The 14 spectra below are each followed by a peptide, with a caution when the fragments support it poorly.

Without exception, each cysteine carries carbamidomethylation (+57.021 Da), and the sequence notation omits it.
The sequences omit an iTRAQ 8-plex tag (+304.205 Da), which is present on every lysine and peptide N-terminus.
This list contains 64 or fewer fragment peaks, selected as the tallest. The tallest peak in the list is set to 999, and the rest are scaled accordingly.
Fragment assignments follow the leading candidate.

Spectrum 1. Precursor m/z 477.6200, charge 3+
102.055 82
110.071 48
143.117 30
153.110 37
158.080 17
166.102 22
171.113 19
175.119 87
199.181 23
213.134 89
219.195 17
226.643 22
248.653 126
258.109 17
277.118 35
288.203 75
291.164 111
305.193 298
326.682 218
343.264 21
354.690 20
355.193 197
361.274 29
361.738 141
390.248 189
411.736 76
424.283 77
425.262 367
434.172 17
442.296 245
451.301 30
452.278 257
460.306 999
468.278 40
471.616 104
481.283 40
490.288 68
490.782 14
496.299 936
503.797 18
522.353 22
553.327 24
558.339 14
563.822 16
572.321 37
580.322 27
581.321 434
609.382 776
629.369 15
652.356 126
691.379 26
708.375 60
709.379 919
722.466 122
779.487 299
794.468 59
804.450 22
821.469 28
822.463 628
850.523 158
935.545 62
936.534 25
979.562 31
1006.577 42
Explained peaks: none
Best hit: unidentified

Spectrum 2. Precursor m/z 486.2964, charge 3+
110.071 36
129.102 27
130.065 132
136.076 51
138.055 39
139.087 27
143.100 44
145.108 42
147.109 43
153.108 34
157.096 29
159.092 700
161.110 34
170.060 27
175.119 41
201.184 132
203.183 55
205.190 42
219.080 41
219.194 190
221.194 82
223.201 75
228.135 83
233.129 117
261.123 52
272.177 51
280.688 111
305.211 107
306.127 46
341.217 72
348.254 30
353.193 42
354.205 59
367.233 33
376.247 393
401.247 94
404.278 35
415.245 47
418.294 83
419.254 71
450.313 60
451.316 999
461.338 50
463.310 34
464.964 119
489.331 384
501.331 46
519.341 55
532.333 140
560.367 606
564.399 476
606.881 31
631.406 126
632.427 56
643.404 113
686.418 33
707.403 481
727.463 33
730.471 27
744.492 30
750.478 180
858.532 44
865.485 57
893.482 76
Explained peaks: [(159.09, "immonium W"), (219.08, "AM[Oxidation] internal"), (305.21, "tag ion"), (348.25, "a1"), (367.23, "y3-NH3++"), (376.25, "b1"), (451.32, "y1"), (461.34, "a2"), (464.96, "precursor-CH4SO+++"), (489.33, "b2"), (560.37, "b3"), (564.40, "y2"), (643.40, "b4-CH4SO"), (707.40, "b4"), (750.48, "y3"), (865.49, "a5"), (893.48, "b5")]
Best hit: AIAM[Oxidation]WLK
How sure: fairly confident, 95%
Next best: n/a

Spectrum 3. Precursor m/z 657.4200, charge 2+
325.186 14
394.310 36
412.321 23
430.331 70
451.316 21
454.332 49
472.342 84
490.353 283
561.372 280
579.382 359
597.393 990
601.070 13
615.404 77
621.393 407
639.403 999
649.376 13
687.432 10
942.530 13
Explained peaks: none
Best hit: unidentified

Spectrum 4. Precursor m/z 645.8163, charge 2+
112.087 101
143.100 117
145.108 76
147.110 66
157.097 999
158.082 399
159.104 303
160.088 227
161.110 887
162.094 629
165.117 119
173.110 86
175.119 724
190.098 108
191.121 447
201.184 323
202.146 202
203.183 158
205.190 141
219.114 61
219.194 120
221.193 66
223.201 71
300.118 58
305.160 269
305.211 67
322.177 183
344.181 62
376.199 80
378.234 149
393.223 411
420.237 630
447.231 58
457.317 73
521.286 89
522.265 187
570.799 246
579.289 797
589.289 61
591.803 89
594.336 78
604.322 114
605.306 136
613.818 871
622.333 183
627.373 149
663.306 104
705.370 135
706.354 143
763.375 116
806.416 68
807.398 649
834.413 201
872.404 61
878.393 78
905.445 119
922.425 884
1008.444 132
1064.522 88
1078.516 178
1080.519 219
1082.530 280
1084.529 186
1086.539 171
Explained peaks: [(112.09, "immonium R-NH3"), (175.12, "y1"), (305.16, "y2-NH3"), (305.21, "tag ion"), (376.20, "y3-NH3"), (393.22, "y3"), (420.24, "b1"), (521.29, "b2"), (522.27, "y4"), (594.34, "a3"), (604.32, "b3-H2O"), (605.31, "y5-CH4SO"), (613.82, "precursor-CH4SO++"), (622.33, "b3"), (705.37, "b4-CH4SO"), (706.35, "y6-CH4SO"), (807.40, "y7-CH4SO"), (834.41, "b5-CH4SO"), (905.45, "b6-CH4SO")]
Best hit: DTTM[Oxidation]EAFR
How sure: fairly confident, 90%
Next best: n/a

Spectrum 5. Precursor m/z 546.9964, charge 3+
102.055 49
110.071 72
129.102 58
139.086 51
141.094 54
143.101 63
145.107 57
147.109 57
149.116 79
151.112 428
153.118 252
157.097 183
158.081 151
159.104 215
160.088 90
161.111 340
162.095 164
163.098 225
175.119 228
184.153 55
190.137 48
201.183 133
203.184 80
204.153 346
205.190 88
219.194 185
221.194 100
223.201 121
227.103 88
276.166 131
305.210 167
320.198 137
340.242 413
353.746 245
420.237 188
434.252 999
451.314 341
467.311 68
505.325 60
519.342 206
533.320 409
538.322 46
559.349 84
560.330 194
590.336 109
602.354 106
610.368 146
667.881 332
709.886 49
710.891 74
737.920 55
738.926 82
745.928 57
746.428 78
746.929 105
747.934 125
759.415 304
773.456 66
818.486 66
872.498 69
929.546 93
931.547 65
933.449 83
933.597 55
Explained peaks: [(102.06, "immonium E"), (175.12, "y1"), (305.21, "tag ion"), (353.75, "y3++"), (420.24, "b1"), (505.33, "a2"), (533.32, "b2"), (590.34, "b3"), (610.37, "y8++")]
Best hit: DLGVEDVKR
How sure: doubtful, 35%
Next best: something unlisted [leaning, 65%]

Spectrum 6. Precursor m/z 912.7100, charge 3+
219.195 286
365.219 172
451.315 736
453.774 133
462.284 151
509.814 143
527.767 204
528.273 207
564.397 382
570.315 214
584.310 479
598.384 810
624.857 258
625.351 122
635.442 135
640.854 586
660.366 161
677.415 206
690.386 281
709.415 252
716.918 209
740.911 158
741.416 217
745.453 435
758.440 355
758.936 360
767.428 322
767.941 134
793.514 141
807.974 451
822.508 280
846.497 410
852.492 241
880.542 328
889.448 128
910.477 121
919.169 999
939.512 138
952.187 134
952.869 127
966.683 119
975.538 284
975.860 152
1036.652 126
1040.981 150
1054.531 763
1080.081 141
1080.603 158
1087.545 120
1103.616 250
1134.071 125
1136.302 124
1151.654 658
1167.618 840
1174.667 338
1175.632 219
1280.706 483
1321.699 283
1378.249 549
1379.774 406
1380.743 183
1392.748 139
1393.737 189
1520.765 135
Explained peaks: none
Best hit: no reliable match

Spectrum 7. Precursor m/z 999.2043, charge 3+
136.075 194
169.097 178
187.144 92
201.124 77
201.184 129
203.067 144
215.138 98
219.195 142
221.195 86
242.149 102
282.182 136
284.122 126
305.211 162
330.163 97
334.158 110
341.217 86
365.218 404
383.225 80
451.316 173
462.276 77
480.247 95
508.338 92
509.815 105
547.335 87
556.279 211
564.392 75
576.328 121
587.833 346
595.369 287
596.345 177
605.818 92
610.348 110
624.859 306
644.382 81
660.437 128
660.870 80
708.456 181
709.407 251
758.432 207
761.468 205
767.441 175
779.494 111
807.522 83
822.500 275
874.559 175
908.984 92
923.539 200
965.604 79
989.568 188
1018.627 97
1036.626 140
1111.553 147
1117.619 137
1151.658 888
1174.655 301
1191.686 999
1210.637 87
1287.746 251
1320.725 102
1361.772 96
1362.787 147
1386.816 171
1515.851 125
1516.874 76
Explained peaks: [(305.21, "tag ion"), (334.16, "y3"), (547.34, "b2"), (761.47, "b4"), (874.56, "b5"), (989.57, "b6"), (1117.62, "b7"), (1174.66, "b8"), (1287.75, "b9"), (1386.82, "b10"), (1515.85, "b11")]
Best hit: ELLTLDQGLVEM[Oxidation]TASSVLQVTLSDL
How sure: fairly confident, 90%
Next best: n/a

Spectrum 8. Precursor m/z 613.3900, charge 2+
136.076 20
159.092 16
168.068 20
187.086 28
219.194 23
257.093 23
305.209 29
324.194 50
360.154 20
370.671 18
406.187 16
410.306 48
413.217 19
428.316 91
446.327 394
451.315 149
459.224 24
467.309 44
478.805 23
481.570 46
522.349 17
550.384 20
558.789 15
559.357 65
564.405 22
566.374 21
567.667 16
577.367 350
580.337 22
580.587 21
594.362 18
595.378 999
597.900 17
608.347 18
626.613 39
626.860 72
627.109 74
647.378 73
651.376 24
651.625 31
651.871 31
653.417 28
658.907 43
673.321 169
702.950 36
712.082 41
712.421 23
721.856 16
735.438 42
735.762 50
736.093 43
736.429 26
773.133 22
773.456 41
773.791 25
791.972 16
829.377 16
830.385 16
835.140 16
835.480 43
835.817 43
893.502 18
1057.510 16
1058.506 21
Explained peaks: none
Best hit: unidentified

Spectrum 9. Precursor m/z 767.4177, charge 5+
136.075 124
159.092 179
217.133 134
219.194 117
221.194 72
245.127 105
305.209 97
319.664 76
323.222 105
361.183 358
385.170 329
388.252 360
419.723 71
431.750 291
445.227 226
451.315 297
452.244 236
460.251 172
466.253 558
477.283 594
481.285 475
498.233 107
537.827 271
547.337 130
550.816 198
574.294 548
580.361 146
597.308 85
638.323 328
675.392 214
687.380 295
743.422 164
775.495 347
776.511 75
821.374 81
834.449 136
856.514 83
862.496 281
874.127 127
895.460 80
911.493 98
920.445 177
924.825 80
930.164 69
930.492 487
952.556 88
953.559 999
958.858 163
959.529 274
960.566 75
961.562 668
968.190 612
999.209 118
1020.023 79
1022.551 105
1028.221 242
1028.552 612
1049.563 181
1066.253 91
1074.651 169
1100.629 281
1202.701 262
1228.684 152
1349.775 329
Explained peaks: [(159.09, "immonium W"), (361.18, "y3"), (452.24, "b1"), (460.25, "y4"), (466.25, "y8++"), (574.29, "y5"), (638.32, "b2"), (687.38, "y6"), (834.45, "y7"), (895.46, "b5"), (911.49, "b18+++"), (930.49, "b19+++"), (968.19, "b20+++"), (999.21, "y24+++"), (1028.22, "y25+++"), (1028.55, "y25+++ 13C"), (1049.56, "b22+++")]
Best hit: M[Oxidation]WLSGLEDLKVEDVHNQLGLPFLNVGER
How sure: fairly confident, 90%
Next best: n/a

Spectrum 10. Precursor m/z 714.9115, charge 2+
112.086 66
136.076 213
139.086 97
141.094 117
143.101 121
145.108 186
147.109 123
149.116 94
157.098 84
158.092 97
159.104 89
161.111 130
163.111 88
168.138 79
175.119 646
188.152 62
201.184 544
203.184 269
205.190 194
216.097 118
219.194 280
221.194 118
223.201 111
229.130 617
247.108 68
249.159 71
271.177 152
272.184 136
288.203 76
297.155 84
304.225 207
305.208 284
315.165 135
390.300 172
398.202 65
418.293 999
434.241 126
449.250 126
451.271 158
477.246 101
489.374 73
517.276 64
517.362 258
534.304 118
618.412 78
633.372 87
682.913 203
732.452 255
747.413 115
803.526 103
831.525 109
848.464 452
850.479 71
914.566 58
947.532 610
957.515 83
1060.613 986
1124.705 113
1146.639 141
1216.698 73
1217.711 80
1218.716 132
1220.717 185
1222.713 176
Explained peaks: [(112.09, "immonium R-NH3"), (136.08, "immonium Y"), (158.09, "y1-NH3"), (175.12, "y1"), (271.18, "y2-NH3"), (288.20, "y2"), (297.16, "VTN-H2O internal"), (315.17, "VTN internal"), (390.30, "a1"), (418.29, "b1"), (434.24, "y3-NH3"), (451.27, "y3"), (489.37, "a2"), (517.36, "b2"), (534.30, "y4-CH4SO"), (618.41, "b3"), (633.37, "y5-CH4SO"), (682.91, "precursor-CH4SO++"), (732.45, "b4"), (747.41, "y6-CH4SO"), (803.53, "a5"), (831.53, "b5"), (848.46, "y7-CH4SO"), (914.57, "b6-CH4SO"), (947.53, "y8-CH4SO")]
Best hit: LVTNVM[Oxidation]YLR
How sure: confident, 98%
Next best: n/a

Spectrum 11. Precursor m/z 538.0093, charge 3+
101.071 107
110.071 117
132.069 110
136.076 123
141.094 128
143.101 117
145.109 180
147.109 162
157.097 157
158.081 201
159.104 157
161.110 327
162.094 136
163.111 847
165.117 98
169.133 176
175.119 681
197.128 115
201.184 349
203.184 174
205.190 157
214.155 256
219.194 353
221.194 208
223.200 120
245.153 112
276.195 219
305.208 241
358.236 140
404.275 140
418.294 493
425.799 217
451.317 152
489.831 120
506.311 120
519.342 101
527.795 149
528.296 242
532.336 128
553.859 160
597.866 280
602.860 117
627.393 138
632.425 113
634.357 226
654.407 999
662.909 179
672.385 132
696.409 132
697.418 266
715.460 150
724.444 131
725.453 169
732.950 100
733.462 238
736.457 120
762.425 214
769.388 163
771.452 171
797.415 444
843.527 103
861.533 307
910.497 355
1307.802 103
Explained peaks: [(101.07, "immonium Q"), (175.12, "y1"), (418.29, "b1"), (425.80, "b2++"), (489.83, "b3++"), (506.31, "y4"), (532.34, "precursor-NH3+++"), (553.86, "b4++"), (597.87, "y7++"), (627.39, "b5++"), (634.36, "y5"), (654.41, "b6-NH3++"), (662.91, "b6++"), (762.43, "y6"), (1307.80, "b6-NH3")]
Best hit: LKQQFALR
How sure: fairly confident, 95%
Next best: n/a

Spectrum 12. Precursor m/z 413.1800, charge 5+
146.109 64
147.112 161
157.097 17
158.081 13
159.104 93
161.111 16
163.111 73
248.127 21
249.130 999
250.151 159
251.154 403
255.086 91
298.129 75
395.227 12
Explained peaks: none
Best hit: unidentified

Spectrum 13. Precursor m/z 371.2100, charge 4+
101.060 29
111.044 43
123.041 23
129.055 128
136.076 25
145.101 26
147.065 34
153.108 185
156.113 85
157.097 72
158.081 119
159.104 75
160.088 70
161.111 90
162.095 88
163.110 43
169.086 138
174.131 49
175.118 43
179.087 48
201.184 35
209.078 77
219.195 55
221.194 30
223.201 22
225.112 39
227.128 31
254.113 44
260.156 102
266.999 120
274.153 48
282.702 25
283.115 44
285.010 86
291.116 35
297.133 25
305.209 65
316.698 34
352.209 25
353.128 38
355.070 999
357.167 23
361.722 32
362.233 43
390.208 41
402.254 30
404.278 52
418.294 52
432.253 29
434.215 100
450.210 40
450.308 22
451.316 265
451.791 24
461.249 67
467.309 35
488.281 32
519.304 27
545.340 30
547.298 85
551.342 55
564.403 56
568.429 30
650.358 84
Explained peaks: none
Best hit: none found

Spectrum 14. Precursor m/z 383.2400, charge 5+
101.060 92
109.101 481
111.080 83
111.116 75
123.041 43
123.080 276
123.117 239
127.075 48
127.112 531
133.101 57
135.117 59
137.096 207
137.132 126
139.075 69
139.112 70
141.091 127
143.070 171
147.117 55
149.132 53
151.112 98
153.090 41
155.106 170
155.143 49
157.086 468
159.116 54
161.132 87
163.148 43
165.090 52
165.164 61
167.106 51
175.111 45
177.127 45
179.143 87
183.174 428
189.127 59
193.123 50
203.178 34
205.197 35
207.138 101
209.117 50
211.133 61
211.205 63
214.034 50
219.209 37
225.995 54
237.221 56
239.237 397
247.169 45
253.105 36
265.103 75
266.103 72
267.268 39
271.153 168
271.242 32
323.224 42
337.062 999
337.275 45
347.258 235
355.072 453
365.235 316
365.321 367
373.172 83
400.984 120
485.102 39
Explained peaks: none
Best hit: no reliable match

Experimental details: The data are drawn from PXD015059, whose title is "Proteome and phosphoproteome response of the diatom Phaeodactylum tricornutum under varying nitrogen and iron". Origin (species): Phaeodactylum tricornutum. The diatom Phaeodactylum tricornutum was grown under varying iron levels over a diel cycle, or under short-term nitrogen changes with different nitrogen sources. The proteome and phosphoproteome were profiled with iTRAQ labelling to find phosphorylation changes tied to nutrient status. The sample was digested using trypsin. The instrument in this experiment was LTQ Orbitrap Velos.